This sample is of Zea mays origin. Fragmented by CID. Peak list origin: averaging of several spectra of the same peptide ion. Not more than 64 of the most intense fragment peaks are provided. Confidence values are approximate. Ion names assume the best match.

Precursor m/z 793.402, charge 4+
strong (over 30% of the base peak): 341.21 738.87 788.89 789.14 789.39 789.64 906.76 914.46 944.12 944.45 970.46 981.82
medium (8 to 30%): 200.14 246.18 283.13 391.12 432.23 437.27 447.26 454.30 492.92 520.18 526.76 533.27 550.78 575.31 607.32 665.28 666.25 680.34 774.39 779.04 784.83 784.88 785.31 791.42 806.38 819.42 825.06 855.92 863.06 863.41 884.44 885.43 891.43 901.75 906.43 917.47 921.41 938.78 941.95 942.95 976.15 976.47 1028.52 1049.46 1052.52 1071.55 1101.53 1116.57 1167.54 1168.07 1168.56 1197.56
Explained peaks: {"y2 +VK": 246.18, "y9": 1052.52, "y9++": 526.76, "y10 +D": 1167.54, "y13++ +PVL": 738.87, "y13+++": 492.92, "y14++ +A": 774.39, "y15++ +Y": 855.92, "y16++ +G": 884.44, "y17++ +N[Deamidated]": 941.95, "y18++ +G": 970.46, "y22++": 1168.07, "y22+++": 779.04, "y25+++ +MNH": 906.43, "y26+++ +I": 944.12, "y27+++ +I": 981.82, "b3 +QVI": 341.21, "b4 +I": 454.30, "b4-NH3": 437.27, "b7-NH3": 819.42, "b10-NH3": 1101.53, "b10-H2O++": 550.78, "b11-H2O++": 607.32, "a2": 200.14, "prec-H2O++++": 788.89, "prec-NH3++++": 789.14, "internal-PGQ": 283.13, "prec-NH3++++ iso1": 789.39, "prec-NH3++++ iso2": 789.64, "y25+++ iso1": 906.76, "y26+++ iso1": 944.45}
Shortlist: {"QVIIMNHPGQIGN[Deamidated]GYAPVLDC[Carbamidomethyl]HTSHIAVK": "98%"}
Mods: deamidation on N13 and carbamidomethylation on C21; Formula: C139H220N40O41S2; Intensity explained: 66%; Bonds covered: 13 of 28; Protein's organism: Zea mays; Stretches of unproven order: Q1-V2, M5-H7, P8-I11, P17-L19, C21-A27, V28-K29